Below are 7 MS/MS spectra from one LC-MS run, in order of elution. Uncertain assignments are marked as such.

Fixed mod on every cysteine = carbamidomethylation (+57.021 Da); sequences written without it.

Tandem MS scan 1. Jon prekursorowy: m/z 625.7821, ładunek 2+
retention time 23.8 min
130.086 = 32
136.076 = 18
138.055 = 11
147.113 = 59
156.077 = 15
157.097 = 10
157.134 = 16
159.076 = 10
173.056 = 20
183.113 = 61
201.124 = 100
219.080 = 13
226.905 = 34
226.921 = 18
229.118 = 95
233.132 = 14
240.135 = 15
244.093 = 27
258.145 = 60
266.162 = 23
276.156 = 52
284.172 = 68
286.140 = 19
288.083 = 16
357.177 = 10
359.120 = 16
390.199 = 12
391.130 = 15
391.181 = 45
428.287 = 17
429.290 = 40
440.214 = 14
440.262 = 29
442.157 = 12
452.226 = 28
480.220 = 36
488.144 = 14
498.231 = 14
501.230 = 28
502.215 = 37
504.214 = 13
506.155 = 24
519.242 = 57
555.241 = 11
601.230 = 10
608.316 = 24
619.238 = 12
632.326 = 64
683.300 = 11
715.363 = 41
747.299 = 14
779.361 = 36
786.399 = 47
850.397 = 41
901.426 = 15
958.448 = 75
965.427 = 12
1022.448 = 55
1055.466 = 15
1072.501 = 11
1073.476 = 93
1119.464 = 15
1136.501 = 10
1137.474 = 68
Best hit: IDGN[Deamidated]AM[Oxidation]IQDQ[Deamidated]K
Reliability: 0.98
Mods: deamidation on N4, oxidation on M6 and deamidation on Q10
Precursor mass error: +0.0 ppm
Intensity explained: 67%
Protein: Sodium/calcium exchanger regulatory protein 1 (C4N147)
Explained peaks: 130.086 y1-NH3 | 147.113 y1 | 173.056 internal DG | 201.124 a2 | 219.080 internal AM[Oxidation] | 229.118 b2 | 244.093 internal QD | 258.145 a3 | 276.156 y2 | 286.140 b3 | 288.083 internal DGN[Deamidated] | 357.177 internal IQD | 359.120 internal DGN[Deamidated]A | 391.130 internal GN[Deamidated]AM[Oxidation] | 391.181 y3 | 501.230 y4-H2O | 502.215 y4-NH3 | 504.214 internal M[Oxidation]IQD | 519.242 y4 | 555.241 b6-CH4SO | 601.230 b6-H2O | 619.238 b6 | 632.326 y5 | 715.363 y6-CH4SO | 779.361 y6 | 786.399 y7-CH4SO | 850.397 y7 | 901.426 y8-CH4SO | 958.448 y9-CH4SO | 965.427 y8 | 1022.448 y9 | 1073.476 y10-CH4SO | 1119.464 y10-H2O | 1137.474 y10

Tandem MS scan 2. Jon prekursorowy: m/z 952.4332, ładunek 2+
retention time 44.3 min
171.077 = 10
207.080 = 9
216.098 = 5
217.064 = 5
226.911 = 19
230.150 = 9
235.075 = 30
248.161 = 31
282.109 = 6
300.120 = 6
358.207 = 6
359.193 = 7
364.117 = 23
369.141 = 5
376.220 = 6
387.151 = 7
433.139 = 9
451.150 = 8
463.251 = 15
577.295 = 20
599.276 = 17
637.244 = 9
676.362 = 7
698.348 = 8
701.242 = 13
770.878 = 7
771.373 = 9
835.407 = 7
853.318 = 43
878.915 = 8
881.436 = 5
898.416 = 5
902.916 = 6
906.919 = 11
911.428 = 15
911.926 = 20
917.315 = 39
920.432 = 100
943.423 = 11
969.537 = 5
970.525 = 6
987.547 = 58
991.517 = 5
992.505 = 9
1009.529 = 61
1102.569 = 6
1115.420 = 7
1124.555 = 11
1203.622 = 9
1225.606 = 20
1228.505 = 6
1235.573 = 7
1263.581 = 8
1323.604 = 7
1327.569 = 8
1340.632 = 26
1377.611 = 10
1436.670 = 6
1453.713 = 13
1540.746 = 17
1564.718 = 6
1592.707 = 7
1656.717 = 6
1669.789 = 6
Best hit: M[Oxidation]SESLDTDPTLVNSQTK, carrying a sodium ion in place of a proton (+21.982 Da) at an undetermined site
Reliability: 0.90
Explained peaks: 171.077 b2-CH4SO | 207.080 a2 | 216.098 internal SQ | 217.064 b2-H2O | 230.150 y2-H2O | 235.075 b2 | 248.161 y2 | 300.120 b3-CH4SO | 358.207 y3-H2O | 359.193 y3-NH3 | 364.117 b3 | 376.220 y3 | 387.151 b4-CH4SO | 433.139 b4-H2O | 451.150 b4 | 463.251 y4 | 577.295 y5 | 676.362 y6 | 770.878 y14^2+ | 771.373 y14^2+ 13C | 835.407 y15^2+ | 853.318 b8-CH4SO | 878.915 y16^2+ | 917.315 b8 | 920.432 prec-CH4SO^2+ | 943.423 prec-H2O^2+ | 969.537 y9-H2O | 970.525 y9-NH3 | 987.547 y9 | 1115.420 b10 | 1124.555 y10 | 1225.606 y11 | 1228.505 b11 | 1263.581 b12-CH4SO | 1323.604 y12-NH3 | 1327.569 b12 | 1340.632 y12 | 1377.611 b13-CH4SO | 1453.713 y13 | 1540.746 y14 | 1592.707 b15-CH4SO | 1656.717 b15 | 1669.789 y15

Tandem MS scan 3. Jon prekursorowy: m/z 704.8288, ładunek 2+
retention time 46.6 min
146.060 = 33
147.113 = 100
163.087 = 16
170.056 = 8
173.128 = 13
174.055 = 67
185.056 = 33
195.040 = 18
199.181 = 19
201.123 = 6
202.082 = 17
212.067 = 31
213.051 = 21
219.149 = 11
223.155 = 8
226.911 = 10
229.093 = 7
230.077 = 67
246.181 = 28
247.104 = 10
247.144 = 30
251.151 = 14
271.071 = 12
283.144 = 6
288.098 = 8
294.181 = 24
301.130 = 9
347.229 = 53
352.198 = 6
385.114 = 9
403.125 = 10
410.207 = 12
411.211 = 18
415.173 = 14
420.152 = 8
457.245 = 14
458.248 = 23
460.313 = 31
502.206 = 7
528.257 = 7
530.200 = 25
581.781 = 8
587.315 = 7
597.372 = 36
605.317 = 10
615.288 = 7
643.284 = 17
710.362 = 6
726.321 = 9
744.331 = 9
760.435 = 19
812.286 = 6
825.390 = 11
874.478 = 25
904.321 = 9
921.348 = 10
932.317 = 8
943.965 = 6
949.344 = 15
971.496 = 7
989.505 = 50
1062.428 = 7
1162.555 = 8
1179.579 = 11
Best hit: DNW[Trp->Kynurenin]DNYHITVK
Reliability: 0.90
Mods: oxidation to kynurenine on W3
Precursor mass error: +0.8 ppm
Intensity explained: 58%
Protein: Na+/K+ ATPase beta subunit (A4LAB0)
Explained peaks: 147.113 y1 | 173.128 internal TV-CO | 201.123 internal TV | 202.082 a2 | 212.067 b2-H2O | 213.051 b2-NH3 | 223.155 internal HI-CO | 230.077 b2 | 246.181 y2 | 251.151 internal HI | 301.130 internal YH | 347.229 y3 | 352.198 internal HIT | 403.125 b3-NH3 | 415.173 internal NYH | 420.152 b3 | 460.313 y4 | 528.257 internal NYHI | 530.200 internal DNYH | 581.781 y9-NH3^2+ | 597.372 y5 | 760.435 y6 | 812.286 b6 | 874.478 y7 | 921.348 a7 | 932.317 b7-NH3 | 949.344 b7 | 971.496 y8-H2O | 989.505 y8 | 1062.428 b8 | 1162.555 y9-NH3 | 1179.579 y9

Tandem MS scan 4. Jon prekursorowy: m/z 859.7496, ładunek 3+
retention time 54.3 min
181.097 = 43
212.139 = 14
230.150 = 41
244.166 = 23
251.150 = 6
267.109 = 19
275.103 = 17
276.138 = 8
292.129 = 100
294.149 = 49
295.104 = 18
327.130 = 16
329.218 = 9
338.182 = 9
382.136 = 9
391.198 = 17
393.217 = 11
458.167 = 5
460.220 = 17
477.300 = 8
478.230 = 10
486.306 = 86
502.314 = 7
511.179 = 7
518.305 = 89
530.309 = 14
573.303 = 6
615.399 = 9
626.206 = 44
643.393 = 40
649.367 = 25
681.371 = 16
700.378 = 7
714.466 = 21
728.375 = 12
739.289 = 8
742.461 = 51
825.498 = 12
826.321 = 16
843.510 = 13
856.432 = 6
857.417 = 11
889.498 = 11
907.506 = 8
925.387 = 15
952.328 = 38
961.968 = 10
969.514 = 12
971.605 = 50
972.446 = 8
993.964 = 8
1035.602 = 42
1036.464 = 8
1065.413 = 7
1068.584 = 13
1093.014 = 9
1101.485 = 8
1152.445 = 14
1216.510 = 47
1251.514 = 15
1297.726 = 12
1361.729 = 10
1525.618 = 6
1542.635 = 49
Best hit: YQVSIHEN[Deamidated]EDPNDPRYILVM[Oxidation]K
Reliability: 0.98
Mods: deamidation on N8 and oxidation on M20
Precursor mass error: +2.0 ppm
Intensity explained: 72%
Protein: Sodium/potassium-transporting ATPase subunit alpha (A4LAB2)
Explained peaks: 230.150 y2-CH4SO | 251.150 internal IH | 267.109 internal HE | 275.103 b2-NH3 | 276.138 y2-H2O | 292.129 b2 | 294.149 y2 | 327.130 internal DPN | 329.218 y3-CH4SO | 338.182 internal SIH | 382.136 internal HEN[Deamidated] | 391.198 b3 | 393.217 y3 | 460.220 b4-H2O | 478.230 b4 | 486.306 y8-CH4SO^2+ | 511.179 internal HEN[Deamidated]E | 518.305 y8^2+ | 530.309 internal PRYI | 573.303 b5-H2O | 643.393 internal PRYIL | 649.367 y11-CH4SO^2+ | 681.371 y11^2+ | 700.378 a6 | 728.375 b6 | 742.461 internal PRYILV | 857.417 b7 | 961.968 y16-CH4SO^2+ | 971.605 y8-CH4SO | 972.446 b8 | 993.964 y16^2+ | 1035.602 y8 | 1036.464 b17^2+ | 1093.014 b18^2+ | 1101.485 b9 | 1216.510 b10 | 1297.726 y11-CH4SO | 1361.729 y11 | 1525.618 b13-NH3 | 1542.635 b13

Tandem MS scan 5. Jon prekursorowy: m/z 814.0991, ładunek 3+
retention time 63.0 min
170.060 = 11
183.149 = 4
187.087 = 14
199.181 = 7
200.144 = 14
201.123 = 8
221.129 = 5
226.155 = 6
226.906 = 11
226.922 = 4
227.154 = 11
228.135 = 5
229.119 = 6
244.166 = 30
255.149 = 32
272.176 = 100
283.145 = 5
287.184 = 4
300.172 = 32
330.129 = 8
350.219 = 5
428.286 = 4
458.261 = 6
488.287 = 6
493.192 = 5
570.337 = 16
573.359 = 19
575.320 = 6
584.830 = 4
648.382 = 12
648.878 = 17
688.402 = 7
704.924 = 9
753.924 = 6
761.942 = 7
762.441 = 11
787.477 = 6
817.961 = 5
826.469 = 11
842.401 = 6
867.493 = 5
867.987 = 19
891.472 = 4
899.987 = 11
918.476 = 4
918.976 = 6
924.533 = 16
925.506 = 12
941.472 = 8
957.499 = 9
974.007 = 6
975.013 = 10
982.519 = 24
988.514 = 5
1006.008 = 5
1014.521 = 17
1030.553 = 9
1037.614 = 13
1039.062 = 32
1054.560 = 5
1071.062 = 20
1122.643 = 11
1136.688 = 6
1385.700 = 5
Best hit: WIINDM[Oxidation]QN[Deamidated]LGVPIIQDGGRRK
Reliability: 0.50
Close rivals: WIINDM[Oxidation]Q[Deamidated]NLGVPIIQDGGRRK, 0.45
The site of the modification is ambiguous.
Protein: Sec1-like protein (O62547)
Explained peaks (top candidate): 201.123 internal N[Deamidated]L-CO | 228.135 internal IN | 229.119 internal N[Deamidated]L | 272.176 a2 | 287.184 y5^2+ | 300.172 b2 | 570.337 y10^2+ | 573.359 y5 | 648.382 y12^2+ | 648.878 y12^2+ 13C | 704.924 y13^2+ | 753.924 y14-NH3^2+ | 762.441 y14^2+ | 817.961 y15-NH3^2+ | 826.469 y15^2+ | 867.987 y16-CH4SO^2+ | 891.472 y16-NH3^2+ | 899.987 y16^2+ | 925.506 y17-CH4SO^2+ | 957.499 y17^2+ | 982.519 y18-CH4SO^2+ | 1006.008 y18-NH3^2+ | 1014.521 y18^2+ | 1039.062 y19-CH4SO^2+ | 1071.062 y19^2+ | 1122.643 y10-NH3

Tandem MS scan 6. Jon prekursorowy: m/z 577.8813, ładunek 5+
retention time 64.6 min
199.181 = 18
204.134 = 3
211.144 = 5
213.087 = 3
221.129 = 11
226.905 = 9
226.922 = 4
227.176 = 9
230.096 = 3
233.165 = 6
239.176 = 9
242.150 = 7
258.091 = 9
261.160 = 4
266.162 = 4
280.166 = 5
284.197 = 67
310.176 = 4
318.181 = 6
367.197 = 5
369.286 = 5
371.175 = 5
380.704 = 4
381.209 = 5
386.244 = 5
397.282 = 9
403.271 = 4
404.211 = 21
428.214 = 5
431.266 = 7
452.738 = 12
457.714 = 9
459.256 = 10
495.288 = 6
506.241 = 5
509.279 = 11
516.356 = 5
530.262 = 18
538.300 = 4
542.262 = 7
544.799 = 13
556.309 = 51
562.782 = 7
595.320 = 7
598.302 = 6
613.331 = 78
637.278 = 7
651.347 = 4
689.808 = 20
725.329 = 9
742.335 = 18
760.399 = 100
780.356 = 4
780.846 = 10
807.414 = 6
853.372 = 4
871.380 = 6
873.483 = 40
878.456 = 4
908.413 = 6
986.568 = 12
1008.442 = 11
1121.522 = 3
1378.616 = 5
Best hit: HKP[Oxidation]CLFDPLALQAPCLHEPDYGYK
Reliability: 0.60
Close rivals: H[Oxidation]KPCLFDPLALQAPCLHEPDYGYK, 0.05
The site of the modification is ambiguous.
Explained peaks (top candidate): 266.162 b2 | 310.176 y2 | 367.197 y3 | 457.714 b7^2+ | 506.241 b8^2+ | 530.262 y4 | 562.782 b9^2+ | 598.302 b10^2+ | 689.808 y11^2+ | 725.329 y12^2+ | 742.335 y6 | 780.356 y13-H2O^2+ | 780.846 y13-NH3^2+ | 853.372 y7-H2O | 871.380 y7 | 1008.442 y8 | 1121.522 y9 | 1378.616 y11

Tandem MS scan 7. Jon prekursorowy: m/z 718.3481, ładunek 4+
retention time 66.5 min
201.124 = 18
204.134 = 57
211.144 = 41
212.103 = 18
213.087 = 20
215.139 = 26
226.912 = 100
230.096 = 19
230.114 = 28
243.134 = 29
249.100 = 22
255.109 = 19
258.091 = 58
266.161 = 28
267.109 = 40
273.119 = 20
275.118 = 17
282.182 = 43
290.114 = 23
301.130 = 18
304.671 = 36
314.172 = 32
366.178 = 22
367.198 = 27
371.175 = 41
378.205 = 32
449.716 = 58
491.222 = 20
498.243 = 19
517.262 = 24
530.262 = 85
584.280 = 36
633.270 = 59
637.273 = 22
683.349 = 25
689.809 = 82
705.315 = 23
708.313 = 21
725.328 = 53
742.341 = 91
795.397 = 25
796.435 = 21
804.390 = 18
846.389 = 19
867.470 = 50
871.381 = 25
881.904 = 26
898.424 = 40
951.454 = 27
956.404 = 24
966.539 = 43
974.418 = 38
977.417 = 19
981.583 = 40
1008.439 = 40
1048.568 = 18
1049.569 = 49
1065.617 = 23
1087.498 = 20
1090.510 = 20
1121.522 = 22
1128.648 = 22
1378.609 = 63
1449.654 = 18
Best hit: HKPCLFDPLALQ[Deamidated]APCLHEPDYGYK
Reliability: 0.95
Mods: deamidation on Q12
Precursor mass error: +2.3 ppm
Intensity explained: 41%
Protein: Na+/K+ ATPase beta subunit (A4LAB0)
Explained peaks: 266.161 b2 | 282.182 internal PLA | 314.172 internal ALQ[Deamidated] | 367.198 y3 | 371.175 internal PCL | 449.716 b7^2+ | 498.243 b8^2+ | 530.262 y4 | 633.270 internal PCLFD | 637.273 internal PCLHE | 689.809 y11^2+ | 725.328 y12^2+ | 742.341 y6 | 846.389 y14^2+ | 871.381 y7 | 881.904 y15^2+ | 898.424 b7 | 1008.439 y8 | 1121.522 y9 | 1378.609 y11 | 1449.654 y12

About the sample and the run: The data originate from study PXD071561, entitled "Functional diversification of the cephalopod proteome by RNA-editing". Sample origin: Doryteuthis pealeii. Digestion enzyme: trypsin. Instrument: Orbitrap Exploris 480, HCD.